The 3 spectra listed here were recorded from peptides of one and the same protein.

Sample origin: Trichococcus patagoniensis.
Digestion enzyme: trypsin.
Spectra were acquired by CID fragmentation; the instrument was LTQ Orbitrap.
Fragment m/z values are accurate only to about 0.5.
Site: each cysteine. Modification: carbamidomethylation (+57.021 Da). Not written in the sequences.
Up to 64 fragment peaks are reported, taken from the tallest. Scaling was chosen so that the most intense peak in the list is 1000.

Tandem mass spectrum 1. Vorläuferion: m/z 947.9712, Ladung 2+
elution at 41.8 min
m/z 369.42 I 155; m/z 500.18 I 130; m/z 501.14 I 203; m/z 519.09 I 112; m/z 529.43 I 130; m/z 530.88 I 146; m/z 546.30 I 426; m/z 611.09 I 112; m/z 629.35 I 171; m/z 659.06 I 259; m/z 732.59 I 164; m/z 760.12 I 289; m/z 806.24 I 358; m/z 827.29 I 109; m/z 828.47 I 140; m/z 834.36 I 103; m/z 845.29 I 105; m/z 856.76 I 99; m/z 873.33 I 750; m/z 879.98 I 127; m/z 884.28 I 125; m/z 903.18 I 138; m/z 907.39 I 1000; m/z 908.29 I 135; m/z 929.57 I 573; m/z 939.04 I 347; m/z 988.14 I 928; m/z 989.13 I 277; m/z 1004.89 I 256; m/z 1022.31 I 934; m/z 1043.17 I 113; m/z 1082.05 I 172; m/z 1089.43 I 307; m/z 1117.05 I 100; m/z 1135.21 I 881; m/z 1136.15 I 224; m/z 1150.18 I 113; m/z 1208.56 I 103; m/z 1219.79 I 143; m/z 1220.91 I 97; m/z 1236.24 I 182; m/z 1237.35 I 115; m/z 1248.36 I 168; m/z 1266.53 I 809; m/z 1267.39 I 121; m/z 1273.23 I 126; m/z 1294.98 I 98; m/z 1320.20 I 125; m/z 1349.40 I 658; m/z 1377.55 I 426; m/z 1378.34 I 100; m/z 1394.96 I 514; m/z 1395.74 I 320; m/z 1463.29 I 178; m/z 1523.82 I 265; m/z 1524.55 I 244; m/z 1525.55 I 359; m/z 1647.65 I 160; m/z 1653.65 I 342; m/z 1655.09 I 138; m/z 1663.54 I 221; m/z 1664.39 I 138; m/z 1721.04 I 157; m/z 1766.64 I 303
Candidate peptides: {"KIEEEMLDTFINAEGR": 0.99}
Ions assigned: 546.30 y5, 659.06 y6, 806.24 y7, 907.39 y8, 1022.31 y9, 1135.21 y10, 1266.53 y11, 1524.55 y13, 1653.65 y14, 827.29 y14 2+, 1766.64 y15, 500.18 b4, 629.35 b5, 760.12 b6, 873.33 b7, 988.14 b8, 1089.43 b9, 1236.24 b10, 1349.40 b11, 1663.54 b14, 1248.36 y11-H2O, 611.09 b5-H2O, 845.29 a7, 939.04 parent-H2O 2+, 908.29 y8 M+1, 989.13 b8 M+1, 1136.15 y10 M+1, 1237.35 b10 M+1, 1267.39 y11 M+1, 1664.39 b14 M+1

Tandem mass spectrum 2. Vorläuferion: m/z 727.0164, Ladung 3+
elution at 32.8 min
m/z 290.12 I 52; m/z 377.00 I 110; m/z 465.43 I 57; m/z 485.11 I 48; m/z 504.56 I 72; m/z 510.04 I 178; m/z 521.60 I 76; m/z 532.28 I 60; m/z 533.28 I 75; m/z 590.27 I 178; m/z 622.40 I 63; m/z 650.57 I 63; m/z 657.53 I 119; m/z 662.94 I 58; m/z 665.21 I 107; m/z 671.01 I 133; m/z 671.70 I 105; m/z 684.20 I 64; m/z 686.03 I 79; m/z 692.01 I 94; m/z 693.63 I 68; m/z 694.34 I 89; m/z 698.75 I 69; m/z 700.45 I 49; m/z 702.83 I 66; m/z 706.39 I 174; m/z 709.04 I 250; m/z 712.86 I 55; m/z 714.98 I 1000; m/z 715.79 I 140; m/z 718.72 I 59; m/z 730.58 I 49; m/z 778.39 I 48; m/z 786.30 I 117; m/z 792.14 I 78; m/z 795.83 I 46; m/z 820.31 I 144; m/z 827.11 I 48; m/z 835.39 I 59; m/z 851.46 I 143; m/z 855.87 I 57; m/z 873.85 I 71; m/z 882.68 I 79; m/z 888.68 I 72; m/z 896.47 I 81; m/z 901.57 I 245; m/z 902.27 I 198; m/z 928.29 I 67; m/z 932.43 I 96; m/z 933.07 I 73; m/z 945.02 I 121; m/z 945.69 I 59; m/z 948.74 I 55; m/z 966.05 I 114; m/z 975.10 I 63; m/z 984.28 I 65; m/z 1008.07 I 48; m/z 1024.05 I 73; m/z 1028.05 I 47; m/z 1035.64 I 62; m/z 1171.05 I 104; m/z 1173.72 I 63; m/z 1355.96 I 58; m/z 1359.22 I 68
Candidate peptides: {"VLALLSDSGDAESTTENVSDR": 0.99}
Ions assigned: 290.12 y2, 377.00 y3, 590.27 y5, 820.31 y7, 835.39 y16 2+, 510.04 b5, 902.27 b18 2+, 694.34 b7-H2O, 786.30 b16-H2O 2+, 671.70 b14-H2O 2+ or b14-NH3 2+

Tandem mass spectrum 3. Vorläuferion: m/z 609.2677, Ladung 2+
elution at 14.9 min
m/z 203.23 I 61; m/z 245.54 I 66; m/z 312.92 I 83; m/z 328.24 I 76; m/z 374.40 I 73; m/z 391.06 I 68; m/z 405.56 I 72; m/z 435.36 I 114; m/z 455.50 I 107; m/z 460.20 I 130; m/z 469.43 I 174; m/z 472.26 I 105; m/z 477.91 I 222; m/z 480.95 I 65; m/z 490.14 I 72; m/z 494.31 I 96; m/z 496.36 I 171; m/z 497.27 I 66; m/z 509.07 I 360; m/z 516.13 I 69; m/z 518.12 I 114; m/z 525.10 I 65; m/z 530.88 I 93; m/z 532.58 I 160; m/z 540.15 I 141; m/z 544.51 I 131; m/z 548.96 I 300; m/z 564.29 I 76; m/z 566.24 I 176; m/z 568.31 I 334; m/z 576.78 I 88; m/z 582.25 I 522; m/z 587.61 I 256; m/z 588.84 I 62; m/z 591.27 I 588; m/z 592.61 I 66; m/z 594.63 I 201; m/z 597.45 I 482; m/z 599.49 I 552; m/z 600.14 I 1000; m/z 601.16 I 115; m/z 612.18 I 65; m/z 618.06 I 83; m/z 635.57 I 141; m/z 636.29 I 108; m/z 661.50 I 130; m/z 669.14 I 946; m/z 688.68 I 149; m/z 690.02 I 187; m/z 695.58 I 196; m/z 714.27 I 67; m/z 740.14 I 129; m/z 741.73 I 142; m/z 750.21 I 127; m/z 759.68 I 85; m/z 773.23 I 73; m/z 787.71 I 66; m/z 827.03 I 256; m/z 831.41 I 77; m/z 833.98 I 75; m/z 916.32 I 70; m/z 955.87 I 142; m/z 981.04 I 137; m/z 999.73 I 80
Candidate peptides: {"FDQSASPM[Oxidation]YR": 0.99}
Ions assigned: 582.25 y4, 669.14 y5, 740.14 y6, 827.03 y7, 391.06 b3, 477.91 b4, 548.96 b5, 618.06 b6-H2O, 600.14 parent-H2O 2+

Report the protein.
Ribonuclease J (rnj, A0A2T5IRE2).

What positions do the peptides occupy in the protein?
FDQSASPMYR (163-172), VLALLSDSGDAESTTENVSDR (186-206), KIEEEMLDTFINAEGR (207-222).

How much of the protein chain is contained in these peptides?
They account for 47 of the protein's 559 residues (8%).